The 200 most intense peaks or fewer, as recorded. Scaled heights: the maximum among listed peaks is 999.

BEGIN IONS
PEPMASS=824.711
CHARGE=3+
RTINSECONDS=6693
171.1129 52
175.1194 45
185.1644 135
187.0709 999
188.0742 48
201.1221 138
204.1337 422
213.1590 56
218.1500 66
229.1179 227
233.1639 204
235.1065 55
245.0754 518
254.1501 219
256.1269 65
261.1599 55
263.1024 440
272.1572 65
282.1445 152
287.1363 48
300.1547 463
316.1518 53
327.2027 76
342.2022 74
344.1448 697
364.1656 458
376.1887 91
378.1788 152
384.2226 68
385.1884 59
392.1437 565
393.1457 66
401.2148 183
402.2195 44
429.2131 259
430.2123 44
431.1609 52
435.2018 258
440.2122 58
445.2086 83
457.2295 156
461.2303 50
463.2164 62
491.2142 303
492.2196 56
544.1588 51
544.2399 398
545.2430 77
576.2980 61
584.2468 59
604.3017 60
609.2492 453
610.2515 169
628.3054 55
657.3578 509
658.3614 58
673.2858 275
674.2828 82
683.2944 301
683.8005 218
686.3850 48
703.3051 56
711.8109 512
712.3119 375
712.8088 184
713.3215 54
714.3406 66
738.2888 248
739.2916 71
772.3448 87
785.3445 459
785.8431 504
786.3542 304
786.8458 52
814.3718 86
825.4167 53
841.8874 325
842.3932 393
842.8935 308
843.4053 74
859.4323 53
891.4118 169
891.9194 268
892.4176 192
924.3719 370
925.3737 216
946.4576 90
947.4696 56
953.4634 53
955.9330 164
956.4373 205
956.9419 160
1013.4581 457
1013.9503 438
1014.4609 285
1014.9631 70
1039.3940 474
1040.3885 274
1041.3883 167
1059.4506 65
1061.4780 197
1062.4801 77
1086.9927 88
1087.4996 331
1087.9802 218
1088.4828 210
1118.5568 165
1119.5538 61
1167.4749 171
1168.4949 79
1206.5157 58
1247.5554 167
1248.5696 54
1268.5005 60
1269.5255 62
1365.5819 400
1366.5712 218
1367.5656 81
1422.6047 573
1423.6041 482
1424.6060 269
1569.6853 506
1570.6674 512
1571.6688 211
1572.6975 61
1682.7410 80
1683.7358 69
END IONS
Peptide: EGLFDEVIFGPTKDWEC(+71.04)AC(+57.02)GK
Confidence: fairly high, 90%
Other candidates: none
PTMs: propionamide on C17 and carbamidomethylation on C19 | Calculated mass: 2471.1137 Da | Share of listed intensity explained: 74% | Bonds covered: 17 of 20 | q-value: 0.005 | Protein match: DNA-directed RNA polymerase subunit beta' (rpoC, Q8DS47) | Position in protein: 44-64 | Observed mass: 2471.111 Da | Residues whose order the peaks leave open: E1-G2, P11-T12, G20-K21
Fragment assignments: 171.1129 [internal GL], 185.1644 [internal VI-CO], 187.0709 [b2], 188.0742 [b2 M+1], 201.1221 [internal EV-CO], 204.1337 [y2], 213.1590 [internal VI], 229.1179 [internal EV], 233.1639 [internal LF-CO], 235.1065 [internal FD-CO], 245.0754 [internal DE], 256.1269 [internal GPT], 261.1599 [internal LF], 263.1024 [internal FD], 272.1572 [a3], 282.1445 [b3-H2O], 300.1547 [b3], 327.2027 [internal PTK], 342.2022 [internal EVI], 344.1448 [internal DEV], 364.1656 [y3], 376.1887 [internal LFD], 384.2226 [internal GPTK], 392.1437 [internal FDE], 393.1457 [internal FDE M+1], 429.2131 [b4-H2O], 430.2123 [b4-H2O M+1], 435.2018 [y4], 457.2295 [internal DEVI], 491.2142 [internal FDEV], 492.2196 [internal FDEV M+1], 544.2399 [b5-H2O], 545.2430 [b5-H2O M+1], 584.2468 [y9++], 609.2492 [y5], 610.2515 [y5 M+1], 628.3054 [internal PTKDW], 673.2858 [b6-H2O], 674.2828 [b6-H2O M+1], 683.2944 [y11++], 683.8005 [y11++ M+1], 703.3051 [y12-NH3++], 711.8109 [y12++], 712.3119 [y12++ M+1], 712.8088 [y12++ M+2], 738.2888 [y6], 739.2916 [y6 M+1], 772.3448 [b7-H2O], 785.3445 [y13++], 785.8431 [y13++ M+1], 841.8874 [y14++], 842.3932 [y14++ M+1], 842.8935 [y14++ M+2], 891.4118 [y15++], 891.9194 [y15++ M+1], 892.4176 [y15++ M+2], 924.3719 [y7], 925.3737 [y7 M+1], 955.9330 [y16++], 956.4373 [y16++ M+1], 956.9419 [y16++ M+2], 1013.4581 [y17++], 1039.3940 [y8], 1040.3885 [y8 M+1], 1041.3883 [y8 M+2], 1086.9927 [y18++], 1167.4749 [y9], 1365.5819 [y11], 1422.6047 [y12], 1423.6041 [y12 M+1], 1424.6060 [y12 M+2], 1569.6853 [y13], 1682.7410 [y14], 1683.7358 [y14 M+1]

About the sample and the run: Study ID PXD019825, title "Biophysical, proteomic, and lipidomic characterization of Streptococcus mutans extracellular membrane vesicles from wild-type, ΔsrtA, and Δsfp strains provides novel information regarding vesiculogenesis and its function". In terms of species, the sample is from Streptococcus mutans serotype C. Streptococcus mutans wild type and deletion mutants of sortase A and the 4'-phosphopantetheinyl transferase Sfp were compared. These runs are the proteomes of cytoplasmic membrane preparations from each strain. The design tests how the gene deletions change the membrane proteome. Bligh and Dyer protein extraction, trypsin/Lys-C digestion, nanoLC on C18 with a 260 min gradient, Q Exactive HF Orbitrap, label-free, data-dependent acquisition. Experimental condition: material: cytoplasmic membrane; medium: Terleckyj defined medium; genotype: sfp deletion. Proteolytic enzyme: trypsin. The instrument in this experiment was Q Exactive HF.